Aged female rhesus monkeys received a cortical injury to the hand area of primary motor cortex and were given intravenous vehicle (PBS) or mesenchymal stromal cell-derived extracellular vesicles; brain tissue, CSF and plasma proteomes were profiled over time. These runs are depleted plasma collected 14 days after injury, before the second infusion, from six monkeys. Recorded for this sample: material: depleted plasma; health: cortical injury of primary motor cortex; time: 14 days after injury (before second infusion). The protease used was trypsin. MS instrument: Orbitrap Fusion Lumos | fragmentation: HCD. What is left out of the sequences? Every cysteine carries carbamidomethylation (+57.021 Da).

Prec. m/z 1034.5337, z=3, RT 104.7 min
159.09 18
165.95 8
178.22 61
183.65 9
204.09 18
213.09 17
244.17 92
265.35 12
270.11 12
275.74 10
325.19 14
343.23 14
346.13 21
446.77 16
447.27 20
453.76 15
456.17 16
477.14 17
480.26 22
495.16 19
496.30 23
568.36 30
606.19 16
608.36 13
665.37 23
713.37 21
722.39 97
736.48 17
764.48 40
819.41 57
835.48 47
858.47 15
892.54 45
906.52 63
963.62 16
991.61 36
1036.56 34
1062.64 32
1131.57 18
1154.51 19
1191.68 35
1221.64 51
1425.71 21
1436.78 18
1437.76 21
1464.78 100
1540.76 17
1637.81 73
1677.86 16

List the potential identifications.
VLRAQPVQVAEGSEPDGFWEALGGKAAYR
Probability correct: 99%

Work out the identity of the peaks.
b14+	1464.78
y7+	722.39
y15+	1637.81
y9+	906.52
y15++	819.41
y11+	1221.64
y8+	835.48
b8+	892.54
b7+	764.48
b9+	991.61
b11+	1191.68
b10+	1062.64
b5+	568.36
b9++	496.30
y6+	665.37
y4+	480.26
y13+	1425.71
y13++	713.37
a14+	1436.78
W immonium	159.09
PD internal	213.09
y14+	1540.76
a7+	736.48
b8++	446.77
y9++	453.76
QPV internal	325.19
y5+	608.36
PDG internal	270.11

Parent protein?
Gelsolin (GSN, F7HP21), residues 651 to 679 (not unique: other genes encoding it, 1).

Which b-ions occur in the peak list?
b5, b7, b8, b9, b10, b11 and b14.